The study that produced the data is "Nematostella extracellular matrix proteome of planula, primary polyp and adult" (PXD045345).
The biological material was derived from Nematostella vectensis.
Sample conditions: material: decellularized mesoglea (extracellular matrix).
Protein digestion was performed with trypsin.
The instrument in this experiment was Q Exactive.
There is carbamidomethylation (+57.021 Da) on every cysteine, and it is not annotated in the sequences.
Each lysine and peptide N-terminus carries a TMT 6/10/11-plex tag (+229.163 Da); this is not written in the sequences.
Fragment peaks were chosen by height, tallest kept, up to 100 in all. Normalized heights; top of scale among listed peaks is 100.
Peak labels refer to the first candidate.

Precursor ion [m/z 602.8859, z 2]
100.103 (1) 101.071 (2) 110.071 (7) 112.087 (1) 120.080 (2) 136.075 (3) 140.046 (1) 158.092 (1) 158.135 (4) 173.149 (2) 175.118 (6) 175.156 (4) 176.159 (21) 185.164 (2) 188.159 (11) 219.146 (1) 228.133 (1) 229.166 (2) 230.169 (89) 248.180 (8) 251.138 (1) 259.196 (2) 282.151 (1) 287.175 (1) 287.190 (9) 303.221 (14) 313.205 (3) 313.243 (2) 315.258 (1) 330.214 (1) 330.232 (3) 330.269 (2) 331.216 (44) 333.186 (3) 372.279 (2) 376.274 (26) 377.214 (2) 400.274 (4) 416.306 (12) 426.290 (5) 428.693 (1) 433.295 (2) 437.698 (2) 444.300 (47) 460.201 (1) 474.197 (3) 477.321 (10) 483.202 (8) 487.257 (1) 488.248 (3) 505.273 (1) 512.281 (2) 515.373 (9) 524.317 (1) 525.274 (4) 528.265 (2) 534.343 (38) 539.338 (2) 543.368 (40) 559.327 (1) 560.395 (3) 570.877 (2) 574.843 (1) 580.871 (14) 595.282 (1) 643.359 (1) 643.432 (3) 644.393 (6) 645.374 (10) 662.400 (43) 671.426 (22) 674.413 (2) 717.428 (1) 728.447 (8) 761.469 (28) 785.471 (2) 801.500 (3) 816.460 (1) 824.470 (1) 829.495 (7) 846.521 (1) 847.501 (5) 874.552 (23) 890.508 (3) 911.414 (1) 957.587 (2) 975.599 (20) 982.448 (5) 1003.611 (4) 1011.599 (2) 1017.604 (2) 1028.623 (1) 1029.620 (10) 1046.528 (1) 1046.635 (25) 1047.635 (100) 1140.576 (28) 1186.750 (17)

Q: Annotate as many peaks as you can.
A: {"230.169": "tag ion", "444.300": "b_2", "331.216": "b_1", "662.400": "y_4", "543.368": "b_3", "534.343": "y_3", "761.469": "y_5", "376.274": "y_1", "874.552": "y_6", "671.426": "b_4", "303.221": "a_1", "416.306": "a_2", "645.374": "y_4-NH3", "477.321": "y_2", "515.373": "a_3", "728.447": "b_5", "829.495": "b_6", "644.393": "y_4-H2O", "426.290": "b_2-H2O", "643.432": "a_4", "801.500": "a_6", "101.071": "Imm-Q", "228.133": "VQ internal"}

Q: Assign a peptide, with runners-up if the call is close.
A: TLVQGTK (confident, 99%)